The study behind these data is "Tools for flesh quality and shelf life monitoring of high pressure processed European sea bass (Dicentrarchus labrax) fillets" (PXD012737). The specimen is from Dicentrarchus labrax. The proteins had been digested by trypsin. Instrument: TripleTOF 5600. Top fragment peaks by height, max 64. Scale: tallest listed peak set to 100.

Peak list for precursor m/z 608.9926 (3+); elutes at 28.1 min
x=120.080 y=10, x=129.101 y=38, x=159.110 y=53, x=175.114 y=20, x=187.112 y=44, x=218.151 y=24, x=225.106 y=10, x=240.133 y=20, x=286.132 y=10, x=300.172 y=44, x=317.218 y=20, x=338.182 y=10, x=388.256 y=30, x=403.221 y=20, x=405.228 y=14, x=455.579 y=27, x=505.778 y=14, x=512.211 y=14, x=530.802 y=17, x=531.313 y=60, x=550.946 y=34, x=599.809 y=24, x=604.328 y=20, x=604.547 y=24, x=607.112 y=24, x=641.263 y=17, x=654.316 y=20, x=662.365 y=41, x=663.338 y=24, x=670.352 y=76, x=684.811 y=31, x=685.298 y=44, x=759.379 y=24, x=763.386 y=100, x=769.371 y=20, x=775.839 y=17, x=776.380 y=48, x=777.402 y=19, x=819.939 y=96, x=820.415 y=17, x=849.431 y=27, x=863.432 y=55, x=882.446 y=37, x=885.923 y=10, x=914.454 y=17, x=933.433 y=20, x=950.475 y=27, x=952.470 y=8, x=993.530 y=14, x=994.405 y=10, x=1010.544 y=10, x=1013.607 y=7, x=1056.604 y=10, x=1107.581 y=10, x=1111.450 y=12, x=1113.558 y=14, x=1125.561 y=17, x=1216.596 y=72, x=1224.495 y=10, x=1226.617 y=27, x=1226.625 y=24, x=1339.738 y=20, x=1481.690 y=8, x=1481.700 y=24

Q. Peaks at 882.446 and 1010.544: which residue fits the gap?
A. The match is lysine (K): gap 128.098, residue mass 128.095.

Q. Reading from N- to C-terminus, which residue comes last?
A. That is arginine (R).

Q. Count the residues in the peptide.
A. The peptide has 14 residues.

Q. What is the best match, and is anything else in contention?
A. SVLWLTDKLKEC[Propionamide]YR
Confidence: 99%

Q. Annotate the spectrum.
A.
y2	338.182
y4	641.263
y5	769.371
y6	882.446
y7	1010.544
y7²⁺	505.778
y8	1125.561
y9	1226.617
y10²⁺	670.352
y11²⁺	763.386
y12²⁺	819.939
b9	1056.604
y7-NH3	993.530
y8-H2O	1107.581
a2	159.110